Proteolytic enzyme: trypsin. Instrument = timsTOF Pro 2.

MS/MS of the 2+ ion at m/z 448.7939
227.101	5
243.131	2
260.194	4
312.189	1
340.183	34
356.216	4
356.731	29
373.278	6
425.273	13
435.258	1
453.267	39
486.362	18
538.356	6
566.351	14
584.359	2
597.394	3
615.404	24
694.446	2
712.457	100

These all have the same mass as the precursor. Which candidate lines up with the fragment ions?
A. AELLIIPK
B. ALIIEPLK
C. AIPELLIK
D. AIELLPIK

Answer: C

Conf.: 0.99
Labelled peaks:
227.101: int(PE)
243.131: int(EL)
260.194: y2+
340.183: int(IPE)
356.216: int(ELL)
356.731: y6++
373.278: y3+
453.267: int(IPEL)
486.362: y4+
566.351: int(PELLI)
597.394: y5-H2O+
615.404: y5+
694.446: y6-H2O+
712.457: y6+